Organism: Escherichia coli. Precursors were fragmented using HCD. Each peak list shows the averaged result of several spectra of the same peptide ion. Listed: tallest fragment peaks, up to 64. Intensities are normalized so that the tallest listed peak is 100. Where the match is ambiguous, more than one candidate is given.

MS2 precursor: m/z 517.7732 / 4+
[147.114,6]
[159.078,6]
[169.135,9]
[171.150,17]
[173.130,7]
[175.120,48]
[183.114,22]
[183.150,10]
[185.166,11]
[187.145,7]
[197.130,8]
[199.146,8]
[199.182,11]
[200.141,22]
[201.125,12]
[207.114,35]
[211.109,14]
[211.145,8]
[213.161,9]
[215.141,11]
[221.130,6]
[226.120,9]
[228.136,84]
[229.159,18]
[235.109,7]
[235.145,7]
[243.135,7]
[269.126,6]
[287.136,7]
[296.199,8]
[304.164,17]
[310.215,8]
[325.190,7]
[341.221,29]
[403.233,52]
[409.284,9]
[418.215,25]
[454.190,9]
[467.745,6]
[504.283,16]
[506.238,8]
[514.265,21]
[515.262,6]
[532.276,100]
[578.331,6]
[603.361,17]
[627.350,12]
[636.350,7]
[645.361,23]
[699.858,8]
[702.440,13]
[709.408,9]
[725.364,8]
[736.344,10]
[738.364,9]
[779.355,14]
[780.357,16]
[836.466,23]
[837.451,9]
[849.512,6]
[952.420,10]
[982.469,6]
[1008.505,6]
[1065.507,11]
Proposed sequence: INIIDTPGHVDFTIEVER [firm, 99%]
PTMs: none | Formula: C92H146N24O30 | Theoretical neutral mass: 2067.0637 Da | Explained intensity: 50% | Bond coverage: 9 of 17 | Protein's organism: Escherichia coli | Stretches of unproven order: I1-N2, I4-T6, P7-V10, D11-T13
Marked peaks:
m/z 175.12: y1
m/z 187.15: int. TI-CO
m/z 197.13: int. TI-H2O
m/z 200.14: a2
m/z 211.11: b2-NH3
m/z 215.14: int. TI
m/z 228.14: b2
m/z 243.14: int. IE
m/z 287.14: y2-NH3
m/z 304.16: y2
m/z 341.22: b3
m/z 403.23: y3
m/z 506.24: int. PGHVD
m/z 514.27: y4-H2O
m/z 515.26: y4-H2O+i
m/z 532.28: y4
m/z 627.35: y5-H2O
m/z 645.36: y5
m/z 699.86: y12(2+)
m/z 1008.51: y8